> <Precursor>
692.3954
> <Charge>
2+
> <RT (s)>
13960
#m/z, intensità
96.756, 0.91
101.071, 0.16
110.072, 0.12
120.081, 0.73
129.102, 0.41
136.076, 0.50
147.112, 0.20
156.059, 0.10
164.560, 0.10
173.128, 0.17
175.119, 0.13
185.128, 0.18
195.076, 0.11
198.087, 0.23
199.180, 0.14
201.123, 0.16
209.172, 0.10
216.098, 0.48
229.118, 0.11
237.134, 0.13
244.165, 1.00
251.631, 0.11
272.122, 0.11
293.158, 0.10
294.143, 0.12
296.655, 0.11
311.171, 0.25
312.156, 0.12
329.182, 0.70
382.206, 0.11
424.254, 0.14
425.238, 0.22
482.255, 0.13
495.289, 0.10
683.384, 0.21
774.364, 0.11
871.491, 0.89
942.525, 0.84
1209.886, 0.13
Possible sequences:
1. QSLLAGVDLTAAPK	very likely, 90%
Formula: C61H106N16O20; Calculated monoisotopic mass: 1382.7769 Da; Precursor mass error: -0.5 ppm; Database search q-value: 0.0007; Measured neutral mass: 1382.776 Da; Residues the ladder does not order: Q1-S2, G6-A12
Assigned peaks: 101.071 a1 | 129.102 y1-H2O | 147.112 y1 | 173.128 internal SL-CO | 185.128 internal LA | 198.087 b2-H2O | 201.123 internal SL | 216.098 b2 | 229.118 internal DL | 244.165 y2 | 272.122 internal GVD | 311.171 b3-H2O | 312.156 b3-NH3 | 329.182 b3 | 424.254 b4-H2O | 425.238 b4-NH3 | 495.289 b5-H2O | 683.384 parent-H2O^2 | 871.491 y9 | 942.525 y10

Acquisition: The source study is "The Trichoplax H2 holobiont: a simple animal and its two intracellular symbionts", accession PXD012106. The analysed material came from Trichoplax sp. H2. The sample: material: whole animals. The proteins were cleaved with trypsin. Mass spectrometer Q Exactive, fragmentation HCD.